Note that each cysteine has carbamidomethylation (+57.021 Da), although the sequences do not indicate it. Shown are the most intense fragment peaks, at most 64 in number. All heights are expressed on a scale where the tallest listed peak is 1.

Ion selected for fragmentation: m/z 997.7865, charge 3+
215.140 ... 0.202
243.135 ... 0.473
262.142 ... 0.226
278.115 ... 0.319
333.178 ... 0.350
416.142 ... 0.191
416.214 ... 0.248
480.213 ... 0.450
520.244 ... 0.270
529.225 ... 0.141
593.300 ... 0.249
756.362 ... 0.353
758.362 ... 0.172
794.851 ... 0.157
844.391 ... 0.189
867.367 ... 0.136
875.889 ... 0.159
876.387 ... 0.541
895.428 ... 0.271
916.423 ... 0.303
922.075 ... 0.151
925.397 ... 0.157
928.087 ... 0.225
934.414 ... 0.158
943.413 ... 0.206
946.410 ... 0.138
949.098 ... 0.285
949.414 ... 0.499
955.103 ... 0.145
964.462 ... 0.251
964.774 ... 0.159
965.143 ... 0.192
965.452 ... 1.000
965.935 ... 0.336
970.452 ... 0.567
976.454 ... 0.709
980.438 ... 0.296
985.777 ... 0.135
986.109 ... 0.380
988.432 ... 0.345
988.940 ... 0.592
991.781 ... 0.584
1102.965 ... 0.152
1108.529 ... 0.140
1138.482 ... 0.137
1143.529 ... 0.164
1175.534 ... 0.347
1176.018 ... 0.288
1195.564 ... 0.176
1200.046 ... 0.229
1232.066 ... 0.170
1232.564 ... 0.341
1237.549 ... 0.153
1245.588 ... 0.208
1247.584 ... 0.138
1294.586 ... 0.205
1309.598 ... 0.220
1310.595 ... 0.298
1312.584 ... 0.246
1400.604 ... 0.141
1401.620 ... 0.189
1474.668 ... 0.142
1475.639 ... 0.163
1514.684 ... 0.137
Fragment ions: 262.142 (y2+), 333.178 (y3+), 416.142 (b4+), 416.214 (y4-CH4SO+), 480.213 (y4+), 529.225 (b5+), 593.300 (y5+), 756.362 (y6+), 916.423 (y23+++), 934.414 (b16-H2O++), 943.413 (b16++), 976.454 (p-CH4SO+++), 991.781 (p-H2O+++), 1138.482 (y18-NH3++), 1143.529 (y19-CH4SO++), 1175.534 (y19++), 1200.046 (b20++), 1232.066 (y20++), 1232.564 (y20++ isotope), 1247.584 (b21-H2O++)
Top hit: EDGNILGHKLEYNYNSHNVYIM[+15.9949]ADK and a calcium ion in place of two protons (+37.947 Da), position not fixed by the fragments
ID confidence: 0.40
Competing matches: none of these (confidence 0.60)
Precursor neutral mass: 2990.338 Da

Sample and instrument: Species sampled: Homo sapiens. Anti-Flag immunoprecipitation of overexpressed Flag-RIPK1 from HEK293T cells, SDS-PAGE, gel band excision, reduction/alkylation, in-gel trypsin digestion; nanoLC (EASY-nLC 1000, C18, 60 min) on Orbitrap Fusion, data-dependent acquisition. Recorded for this sample: strain: HEK293T; material: cells; genotype: overexpression of Flag-tagged human RIPK1; treatment: anti-Flag pull-down of Flag-RIPK1; extract: anti-Flag immunoprecipitate, in-gel tryptic digest. Digestion was done with trypsin. Fragment spectra were generated by HCD and measured on Orbitrap Fusion.